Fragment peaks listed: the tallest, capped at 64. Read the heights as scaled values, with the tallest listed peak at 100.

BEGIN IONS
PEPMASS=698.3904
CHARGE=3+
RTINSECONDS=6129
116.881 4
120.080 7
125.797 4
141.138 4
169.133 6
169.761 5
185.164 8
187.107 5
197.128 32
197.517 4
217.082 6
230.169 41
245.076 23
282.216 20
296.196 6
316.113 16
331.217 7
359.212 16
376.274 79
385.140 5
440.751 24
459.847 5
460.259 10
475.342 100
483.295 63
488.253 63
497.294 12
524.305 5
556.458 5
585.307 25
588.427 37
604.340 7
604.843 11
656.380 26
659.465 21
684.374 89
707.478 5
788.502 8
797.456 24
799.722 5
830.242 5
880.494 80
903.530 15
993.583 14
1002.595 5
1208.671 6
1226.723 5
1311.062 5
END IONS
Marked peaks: y1 = 376.27, y2 = 475.34, y3 = 588.43, y4 = 659.47, y5 = 788.50, y6 = 903.53, y7 = 1002.60, b1 = 359.21, b2 = 488.25, b3 = 585.31, b4 = 684.37, b5 = 797.46, b6-H3PO4 = 880.49, b7-H3PO4 = 993.58, a1 = 331.22, a2 = 460.26, a4 = 656.38, internal PV-CO = 169.13, internal PV = 197.13, internal DE-CO = 217.08, internal DE = 245.08, internal DEA = 316.11, intact tag = 230.17
Candidate: [+229.1629]-EEPVLT[+79.9663]LVDEAIVK[+229.1629]
P(correct): 0.99
Error: +0.9 ppm
Intensity explained: 76%
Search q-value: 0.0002
Protein's organism: Homo sapiens

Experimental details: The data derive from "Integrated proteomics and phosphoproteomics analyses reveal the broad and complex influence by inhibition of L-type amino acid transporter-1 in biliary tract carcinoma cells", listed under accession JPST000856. Sample organism: Homo sapiens. Sample conditions: strain: KKU-213; material: biliary tract cancer cells; extract: IMAC phosphopeptide enrichment. Cleavage enzyme: trypsin. Instrument of acquisition: Q Exactive.